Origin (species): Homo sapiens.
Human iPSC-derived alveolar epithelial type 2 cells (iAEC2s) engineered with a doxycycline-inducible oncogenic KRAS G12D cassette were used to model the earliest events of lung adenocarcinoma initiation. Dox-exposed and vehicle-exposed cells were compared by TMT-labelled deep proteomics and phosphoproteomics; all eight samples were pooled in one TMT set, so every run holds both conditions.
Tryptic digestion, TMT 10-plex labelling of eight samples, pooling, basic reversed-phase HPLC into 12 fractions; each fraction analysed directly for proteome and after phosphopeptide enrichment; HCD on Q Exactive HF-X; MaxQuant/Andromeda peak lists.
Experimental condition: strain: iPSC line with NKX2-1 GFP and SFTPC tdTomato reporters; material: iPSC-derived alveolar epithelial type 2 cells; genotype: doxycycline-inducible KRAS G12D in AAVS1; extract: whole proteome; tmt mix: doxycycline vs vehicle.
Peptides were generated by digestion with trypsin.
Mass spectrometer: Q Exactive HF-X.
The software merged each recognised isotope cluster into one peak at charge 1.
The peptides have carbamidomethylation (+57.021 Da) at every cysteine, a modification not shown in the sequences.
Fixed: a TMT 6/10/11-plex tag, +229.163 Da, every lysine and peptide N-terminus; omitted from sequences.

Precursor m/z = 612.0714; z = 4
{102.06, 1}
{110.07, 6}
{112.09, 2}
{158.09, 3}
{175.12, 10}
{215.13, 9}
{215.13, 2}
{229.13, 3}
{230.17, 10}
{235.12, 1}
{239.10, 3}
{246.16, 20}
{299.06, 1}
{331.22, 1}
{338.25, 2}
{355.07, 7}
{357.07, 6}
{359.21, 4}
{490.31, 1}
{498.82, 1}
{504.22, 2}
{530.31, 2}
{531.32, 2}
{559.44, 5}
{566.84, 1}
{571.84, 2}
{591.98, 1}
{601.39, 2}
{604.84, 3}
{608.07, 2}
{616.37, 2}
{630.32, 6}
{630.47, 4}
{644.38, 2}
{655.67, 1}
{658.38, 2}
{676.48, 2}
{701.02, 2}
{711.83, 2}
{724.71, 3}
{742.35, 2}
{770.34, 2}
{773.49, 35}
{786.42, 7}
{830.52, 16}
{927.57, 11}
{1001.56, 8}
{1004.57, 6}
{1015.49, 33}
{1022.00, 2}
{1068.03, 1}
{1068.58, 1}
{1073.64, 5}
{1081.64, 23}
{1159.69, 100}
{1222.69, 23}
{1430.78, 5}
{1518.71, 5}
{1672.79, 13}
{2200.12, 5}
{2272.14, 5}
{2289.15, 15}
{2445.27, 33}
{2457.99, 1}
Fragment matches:
| m/z | ion |
|---|---|
| 102.06 | imm. E |
| 110.07 | imm. H |
| 112.09 | imm. R-NH3 |
| 158.09 | y1-NH3+ |
| 175.12 | y1+ |
| 229.13 | y2-NH3+ |
| 230.17 | cleaved tag |
| 235.12 | internal PH |
| 246.16 | y2+ |
| 504.22 | internal PGPHD |
| 559.44 | a1+ |
| 630.32 | y6+ |
| 630.47 | a2+ |
| 658.38 | b9++ |
| 773.49 | b3+ |
| 786.42 | y7+ |
| 830.52 | b4+ |
| 927.57 | b5+ |
| 1015.49 | y10+ |
| 1081.64 | b7+ |
| 1430.78 | b10+ |
| 1518.71 | y15+ |
| 1672.79 | y17+ |
| 2200.12 | b18+ |
| 2445.27 | p+ |
Assignment: KADGPPGPHDGGDRPSAEAR 0.99
Elemental formula: C97[13C]8H167N31[15N]2O34
Calculated mass: 2444.2562 Da
Precursor error: +0.1 ppm
Explained intensity: 52%
Protein's organism: Homo sapiens
Neutral mass: 2444.256 Da